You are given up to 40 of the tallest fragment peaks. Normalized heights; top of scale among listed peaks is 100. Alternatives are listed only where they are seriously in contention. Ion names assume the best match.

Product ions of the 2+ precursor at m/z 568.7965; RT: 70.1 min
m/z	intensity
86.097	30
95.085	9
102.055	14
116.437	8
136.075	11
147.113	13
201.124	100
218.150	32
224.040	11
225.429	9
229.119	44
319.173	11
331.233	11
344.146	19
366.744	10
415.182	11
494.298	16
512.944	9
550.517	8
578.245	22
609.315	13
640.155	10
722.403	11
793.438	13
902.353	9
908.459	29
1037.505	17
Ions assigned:
| m/z | ion |
|---|---|
| 147.113 | y1 +K |
| 218.150 | y2 +A |
| 331.233 | y3 +I |
| 494.298 | y4 +Y |
| 609.315 | y5 +D |
| 722.403 | y6 +I |
| 793.438 | y7 +A |
| 908.459 | y8 +D |
| 1037.505 | y9 +Q(+0.98) |
| 229.119 | b2 +VQ(+0.98) |
| 344.146 | b3 +D |
| 415.182 | b4 +A |
| 201.124 | a2 |
| 86.097 | imm L/I |
| 136.075 | imm Y |
Best match: VQ(+0.98)DAIDYIAK (confidence 0.99)
Formula: C51H81N11O18 | Calculated mass: 1135.5761 Da | Share of listed intensity explained: 74% | Bond coverage: 9 of 9 | From protein: Acyl carrier protein (acpP, A0A2Z6B0G4) | Order not fixed by the main ion series: none

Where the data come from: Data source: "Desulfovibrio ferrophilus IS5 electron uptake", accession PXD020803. Species sampled: Desulfovibrio ferrophilus. Recorded for this sample: strain: IS5; material: whole cells. The protein sample was treated with trypsin for digestion. Acquisition instrument: Q Exactive HF.